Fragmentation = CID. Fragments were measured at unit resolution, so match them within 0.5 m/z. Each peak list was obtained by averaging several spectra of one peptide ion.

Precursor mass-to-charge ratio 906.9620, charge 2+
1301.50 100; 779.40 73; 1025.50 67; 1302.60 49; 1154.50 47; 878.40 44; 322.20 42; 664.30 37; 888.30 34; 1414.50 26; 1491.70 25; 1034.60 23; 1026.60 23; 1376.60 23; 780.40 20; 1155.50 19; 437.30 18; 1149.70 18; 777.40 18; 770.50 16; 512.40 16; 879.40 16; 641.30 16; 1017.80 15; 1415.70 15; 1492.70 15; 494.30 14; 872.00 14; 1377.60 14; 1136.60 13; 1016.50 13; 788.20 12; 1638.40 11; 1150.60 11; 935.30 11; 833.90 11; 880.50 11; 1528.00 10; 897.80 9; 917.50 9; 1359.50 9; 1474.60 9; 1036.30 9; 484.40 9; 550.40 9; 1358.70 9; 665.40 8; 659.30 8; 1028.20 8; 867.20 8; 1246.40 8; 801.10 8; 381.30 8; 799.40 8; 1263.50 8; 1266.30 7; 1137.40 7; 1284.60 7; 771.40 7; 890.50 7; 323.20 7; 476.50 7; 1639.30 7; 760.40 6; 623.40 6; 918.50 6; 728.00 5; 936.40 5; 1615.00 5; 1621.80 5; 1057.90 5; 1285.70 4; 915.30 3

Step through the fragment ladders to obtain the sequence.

With m/z 906.9620 and charge 2+, the precursor has a neutral mass of 1811.909 Da.

The y series is read from the C-terminus and starts from water plus a proton (19.018):
y2 322.20: +303.18 = a gap, perhaps F + R, or M(+15.99) + R
y3 437.30: +115.10 = D
y4 550.40: +113.10 = L/I
y5 664.30: +113.90 = N
y6 779.40: +115.10 = D
y7 878.40: +99.00 = V
y8 1025.50: +147.10 = F
y9 1154.50: +129.00 = E
y10 1301.50: +147.00 = F
y11 1414.50: +113.00 = L/I
y12 1528.00: +113.50 = L/I
y13 1615.00: +87.00 = S
Last y -> MH+ (whole peptide): 197.92 = a gap, perhaps P + T, or V + V

In the b series, reading runs from the N-terminus and begins at a proton (1.007):
b(n) 512.40: +511.39 = a gap (residues unknown)
b(n) 659.30: +146.90 = F
b(n) 788.20: +128.90 = E
b(n) 935.30: +147.10 = F
b(n) 1034.60: +99.30 = V
b(n) 1149.70: +115.10 = D
b(n) 1263.50: +113.80 = N
b(n) 1376.60: +113.10 = L/I
b(n) 1491.70: +115.10 = D
Last b -> MH+ - H2O (whole peptide): 303.21 = a gap, perhaps F + R, or M(+15.99) + R

That gives <gap 197.92>SLLFEFVDNLD<gap 303.18>; these steps do not settle the rest. Mass does not tell L from I, so L stands for either.

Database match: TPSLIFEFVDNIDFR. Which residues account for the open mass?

Gap 197.92 -> TP (198.100)
Gap 303.18 -> FR (303.170)
Whole peptide: calculated 1811.909 Da, measured 1811.909.

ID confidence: very strong, 99%
Explained peaks: [(322.20, "y2"), (437.30, "y3"), (550.40, "y4"), (664.30, "y5"), (779.40, "y6"), (878.40, "y7"), (1025.50, "y8"), (1154.50, "y9"), (1301.50, "y10"), (1414.50, "y11"), (1528.00, "y12"), (1615.00, "y13"), (512.40, "b5"), (659.30, "b6"), (788.20, "b7"), (935.30, "b8"), (1034.60, "b9"), (1149.70, "b10"), (1263.50, "b11"), (1376.60, "b12"), (1491.70, "b13"), (1136.60, "y9-H2O"), (1284.60, "y10-NH3"), (381.30, "b4-H2O"), (494.30, "b5-H2O"), (641.30, "b6-H2O"), (770.50, "b7-H2O"), (917.50, "b8-H2O"), (1016.50, "b9-H2O"), (1246.40, "b11-NH3"), (1358.70, "b12-H2O"), (1474.60, "b13-NH3"), (1621.80, "b14-NH3"), (484.40, "a5"), (760.40, "a7"), (897.80, "precursor-H2O++"), (665.40, "y5 isotope"), (771.40, "b7-H2O isotope"), (780.40, "y6 isotope"), (879.40, "y7 isotope"), (918.50, "b8-H2O isotope"), (936.40, "b8 isotope"), (1026.60, "y8 isotope"), (1137.40, "y9-H2O isotope"), (1150.60, "b10 isotope"), (1155.50, "y9 isotope"), (1285.70, "y10-NH3 isotope"), (1302.60, "y10 isotope"), (1377.60, "b12 isotope"), (1415.70, "y11 isotope"), (1492.70, "b13 isotope")]